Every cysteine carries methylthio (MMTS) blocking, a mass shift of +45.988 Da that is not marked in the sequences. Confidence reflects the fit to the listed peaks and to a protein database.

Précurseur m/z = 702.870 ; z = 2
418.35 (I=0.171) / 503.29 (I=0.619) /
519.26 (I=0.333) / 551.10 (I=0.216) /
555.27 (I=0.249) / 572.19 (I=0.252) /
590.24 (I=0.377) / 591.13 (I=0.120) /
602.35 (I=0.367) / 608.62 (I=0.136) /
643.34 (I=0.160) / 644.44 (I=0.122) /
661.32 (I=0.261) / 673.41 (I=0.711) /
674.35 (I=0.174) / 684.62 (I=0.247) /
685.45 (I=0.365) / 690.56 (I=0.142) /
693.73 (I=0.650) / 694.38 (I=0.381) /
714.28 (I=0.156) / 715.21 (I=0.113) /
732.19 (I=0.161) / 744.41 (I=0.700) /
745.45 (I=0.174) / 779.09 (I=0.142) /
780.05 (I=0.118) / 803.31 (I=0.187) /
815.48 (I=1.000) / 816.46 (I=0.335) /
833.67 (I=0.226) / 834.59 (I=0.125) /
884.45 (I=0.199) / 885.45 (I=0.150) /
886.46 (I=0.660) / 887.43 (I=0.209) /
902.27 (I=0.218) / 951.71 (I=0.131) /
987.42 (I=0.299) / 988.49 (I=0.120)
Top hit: TSNDTAAAAVSVGLK
Est. probability: 99%
Modifications: none
Formula: C58H101N17O23
Theoretical neutral mass: 1403.7256 Da
Backbone bonds with an ion: 7 of 14
Source protein: Trifunctional enzyme subunit alpha, mitochondrial (BEMITA_LOCUS118, A0AAI8Y632)
Position in protein: 528-542
Taxon: Bemisia tabaci
Residues whose order the peaks leave open: T1-D4, S11-K15
Ion assignments: 815.48: y9 | 673.41: y7 | 744.41: y8 | 886.46: y10 | 693.73: precursor-18(2+) | 503.29: y5 | 590.24: b6 | 602.35: y6 | 816.46: y9 M+1 | 519.26: b5 | 987.42: y11 | 661.32: b7 | 572.19: b6-18 | 902.27: b10 | 887.43: y10 M+1 | 884.45: b10-18 | 803.31: b9 | 674.35: y7 M+1 | 745.45: y8 M+1 | 732.19: b8 | 714.28: b8-18 | 591.13: b6 M+1 | 988.49: y11 M+1

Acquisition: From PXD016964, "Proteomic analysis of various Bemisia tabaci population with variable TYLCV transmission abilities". Sample: Bemisia tabaci. Experimental condition: material: whole adult insects; medium: cotton seedlings. For digestion, trypsin was used. Spectra were acquired on LTQ Orbitrap Velos. Fragment tolerance: 0.5 m/z.